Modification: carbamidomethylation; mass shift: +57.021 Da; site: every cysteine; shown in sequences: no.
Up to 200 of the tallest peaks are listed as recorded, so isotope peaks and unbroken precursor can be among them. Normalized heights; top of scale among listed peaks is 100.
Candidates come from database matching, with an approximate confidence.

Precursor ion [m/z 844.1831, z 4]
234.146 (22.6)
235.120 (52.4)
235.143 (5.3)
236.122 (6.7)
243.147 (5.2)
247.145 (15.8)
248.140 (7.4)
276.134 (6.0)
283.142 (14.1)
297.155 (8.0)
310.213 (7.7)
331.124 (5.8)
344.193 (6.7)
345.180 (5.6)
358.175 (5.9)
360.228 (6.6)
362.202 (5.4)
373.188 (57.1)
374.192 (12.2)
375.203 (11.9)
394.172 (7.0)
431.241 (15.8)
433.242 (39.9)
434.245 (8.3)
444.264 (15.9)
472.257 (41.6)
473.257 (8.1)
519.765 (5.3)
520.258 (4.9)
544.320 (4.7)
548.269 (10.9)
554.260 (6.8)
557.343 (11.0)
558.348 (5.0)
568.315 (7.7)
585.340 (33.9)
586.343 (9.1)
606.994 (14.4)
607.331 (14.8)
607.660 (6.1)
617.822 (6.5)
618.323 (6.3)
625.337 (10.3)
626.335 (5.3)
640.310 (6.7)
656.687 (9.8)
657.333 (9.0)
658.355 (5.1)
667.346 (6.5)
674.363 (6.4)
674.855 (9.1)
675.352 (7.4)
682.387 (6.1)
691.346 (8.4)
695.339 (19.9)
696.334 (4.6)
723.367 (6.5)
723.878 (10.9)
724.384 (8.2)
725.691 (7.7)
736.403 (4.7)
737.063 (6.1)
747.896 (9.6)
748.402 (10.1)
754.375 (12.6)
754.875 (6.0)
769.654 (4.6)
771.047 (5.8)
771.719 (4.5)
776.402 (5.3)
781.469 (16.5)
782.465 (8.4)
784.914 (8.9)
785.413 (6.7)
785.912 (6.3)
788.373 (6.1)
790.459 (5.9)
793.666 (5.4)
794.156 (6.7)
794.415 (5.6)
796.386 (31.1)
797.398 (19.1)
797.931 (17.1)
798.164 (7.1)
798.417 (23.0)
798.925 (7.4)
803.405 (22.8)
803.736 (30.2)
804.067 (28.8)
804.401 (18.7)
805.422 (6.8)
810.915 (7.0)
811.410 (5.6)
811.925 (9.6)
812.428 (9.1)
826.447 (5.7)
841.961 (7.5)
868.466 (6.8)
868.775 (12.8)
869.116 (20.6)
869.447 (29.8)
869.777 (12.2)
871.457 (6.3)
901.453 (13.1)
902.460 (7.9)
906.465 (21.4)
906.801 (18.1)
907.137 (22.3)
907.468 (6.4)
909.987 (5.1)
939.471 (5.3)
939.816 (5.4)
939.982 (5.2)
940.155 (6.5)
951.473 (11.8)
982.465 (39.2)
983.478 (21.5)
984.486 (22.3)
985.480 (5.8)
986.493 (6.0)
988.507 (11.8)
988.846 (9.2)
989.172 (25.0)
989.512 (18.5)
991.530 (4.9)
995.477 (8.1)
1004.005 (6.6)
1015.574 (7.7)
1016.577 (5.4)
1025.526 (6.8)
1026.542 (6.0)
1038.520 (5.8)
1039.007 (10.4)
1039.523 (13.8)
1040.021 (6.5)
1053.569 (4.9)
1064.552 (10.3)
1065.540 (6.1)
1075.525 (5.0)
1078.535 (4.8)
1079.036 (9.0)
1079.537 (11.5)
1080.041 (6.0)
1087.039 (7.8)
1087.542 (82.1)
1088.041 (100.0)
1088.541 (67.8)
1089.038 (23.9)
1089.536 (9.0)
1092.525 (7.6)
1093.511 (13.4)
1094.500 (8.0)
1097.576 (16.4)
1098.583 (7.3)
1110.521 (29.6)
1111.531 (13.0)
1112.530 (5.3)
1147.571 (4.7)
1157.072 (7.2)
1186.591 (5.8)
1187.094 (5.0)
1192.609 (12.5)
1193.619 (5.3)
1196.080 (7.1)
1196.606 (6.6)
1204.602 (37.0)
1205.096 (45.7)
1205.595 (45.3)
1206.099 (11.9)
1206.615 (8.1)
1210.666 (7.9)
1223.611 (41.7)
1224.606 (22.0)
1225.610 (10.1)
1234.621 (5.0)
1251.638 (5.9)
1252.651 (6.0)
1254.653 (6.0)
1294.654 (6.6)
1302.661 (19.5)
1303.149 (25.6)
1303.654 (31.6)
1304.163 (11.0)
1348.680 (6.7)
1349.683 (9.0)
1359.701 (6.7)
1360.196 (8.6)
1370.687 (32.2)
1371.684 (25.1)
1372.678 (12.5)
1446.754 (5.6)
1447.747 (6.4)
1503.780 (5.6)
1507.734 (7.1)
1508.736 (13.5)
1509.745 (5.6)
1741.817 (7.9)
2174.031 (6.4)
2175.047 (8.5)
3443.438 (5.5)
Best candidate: NAPQFVLPVPHPAQGAEIHFLQWTFDAQSK
Chance of being right: 0.99
PTMs: none; Monoisotopic mass: 3372.7044 Da; Matched intensity: 64%; Backbone bonds with an ion: 21 of 29; Protein match: ATP synthase mitochondrial F1 complex assembly factor 1 (FUG_LOCUS472494, A0A2H3GNX0); Protein positions: 192-221; Protein's organism: Gibberella zeae; Order not fixed by the main ion series: N1-P3, F5-V6, P8-V9, A13-Q14, G15-E17, S29-K30
Assigned peaks: y2 234.146; y3 362.202; y4 433.242; y5 548.269; y6 695.339; y7 796.386; y8 982.465; y9 1110.521; y10 1223.611; y11 1370.687; y12 1507.734; y12++ 754.375; y13++ 810.915; y16++ 939.471; y18++ 1039.007; y19++ 1087.542; y20+++ 771.047; y21++ 1204.602; y21+++ 803.405; y23++ 1302.661; y23+++ 868.775; y24+++ 906.465; y26+++ 988.507; b3 283.142; b6 657.333; y3-H2O 344.193; y3-NH3 345.180; y9-H2O 1092.525; y9-NH3 1093.511; y19-H2O++ 1078.535; y19-NH3++ 1079.036; y20-NH3++ 1147.571; y21-NH3++ 1196.080; b4-NH3 394.172; b6-NH3 640.310; b17-H2O++ 868.466; internal-PH 235.120; internal-FV 247.145; internal-QF-CO 248.140; internal-QF 276.134; internal-APQ 297.155; internal-VLP 310.213; internal-FVL 360.228; internal-PQF 373.188; internal-QFV 375.203; internal-PVPH 431.241; internal-PQFV 472.257; internal-PAQGAE 554.260; internal-PQFVL 585.340; internal-PH iso1 236.122; internal-PQF iso1 374.192; y4 iso1 434.245; internal-PQFV iso1 473.257; internal-PQFVL iso1 586.343; y12++ iso1 754.875; y21+++ iso1 803.736; y21+++ iso2 804.067; y21+++ iso3 804.401; y13++ iso1 811.410; y23+++ iso1 869.116; y23+++ iso2 869.447; y23+++ iso3 869.777; y24+++ iso1 906.801; y24+++ iso2 907.137; y24+++ iso3 907.468; y8 iso1 983.478; y8 iso2 984.486; y26+++ iso1 988.846; y26+++ iso2 989.172; y26+++ iso3 989.512; y19-NH3++ iso1 1079.537; y19-NH3++ iso2 1080.041; y19++ iso1 1088.041; y19++ iso2 1088.541; y19++ iso3 1089.038; y9 iso1 1111.531; y9 iso2 1112.530; y21++ iso1 1205.096; y21++ iso2 1205.595; y21++ iso3 1206.099; y10 iso1 1224.606; y10 iso2 1225.610; y11 iso1 1371.684; y11 iso2 1372.678

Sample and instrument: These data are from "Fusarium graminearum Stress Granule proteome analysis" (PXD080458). The biological source of the sample is Fusarium graminearum. Sample conditions: extract: stress granule-enriched fraction. The sample was digested using trypsin. The mass spectrometer was Q Exactive.